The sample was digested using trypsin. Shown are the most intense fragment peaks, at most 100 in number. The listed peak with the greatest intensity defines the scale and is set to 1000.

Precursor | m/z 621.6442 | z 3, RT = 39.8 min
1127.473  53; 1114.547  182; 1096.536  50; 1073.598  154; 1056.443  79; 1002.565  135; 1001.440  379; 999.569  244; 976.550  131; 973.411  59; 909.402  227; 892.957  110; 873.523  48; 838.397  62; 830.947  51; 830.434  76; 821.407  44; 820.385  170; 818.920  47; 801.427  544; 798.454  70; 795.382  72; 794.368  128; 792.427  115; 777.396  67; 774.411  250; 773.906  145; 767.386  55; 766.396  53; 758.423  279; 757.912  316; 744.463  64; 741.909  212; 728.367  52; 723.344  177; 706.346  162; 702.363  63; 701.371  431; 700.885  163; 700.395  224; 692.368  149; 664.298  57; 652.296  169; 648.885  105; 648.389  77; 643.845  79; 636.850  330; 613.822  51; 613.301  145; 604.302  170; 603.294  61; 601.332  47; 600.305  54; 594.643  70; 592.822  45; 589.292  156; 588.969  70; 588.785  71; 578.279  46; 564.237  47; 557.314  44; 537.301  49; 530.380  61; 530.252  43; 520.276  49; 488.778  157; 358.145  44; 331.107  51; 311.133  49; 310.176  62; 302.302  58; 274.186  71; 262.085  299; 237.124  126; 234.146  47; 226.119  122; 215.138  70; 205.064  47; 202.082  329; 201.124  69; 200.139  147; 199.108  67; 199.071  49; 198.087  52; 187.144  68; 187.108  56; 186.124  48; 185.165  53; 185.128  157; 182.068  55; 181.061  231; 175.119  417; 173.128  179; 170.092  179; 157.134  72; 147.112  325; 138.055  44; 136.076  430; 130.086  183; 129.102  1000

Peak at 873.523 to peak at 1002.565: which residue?
Gap: 129.042 | Match: glutamate (E) | Residue mass: 129.043

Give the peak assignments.
175.119,y1
530.380,y4
744.463,y6
873.523,y7
1002.565,y8
1073.598,y9
537.301,y9++
601.332,y10++
636.850,y11++
701.371,y12++
757.912,y13++
801.427,y14++
262.085,b2
592.822,y10-NH3++
692.368,y12-H2O++
792.427,y14-H2O++
198.087,b2-CH4SO
331.107,b3-H2O

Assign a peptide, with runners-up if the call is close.
NM[+15.9949]SIEAQAEEVDKVKR (confidence 90%)

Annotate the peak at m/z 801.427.
Ion y14++ is the peak at m/z 801.427: the last 14 residues (SIEAQAEEVDKVKR), charge 2+.

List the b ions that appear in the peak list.
b2.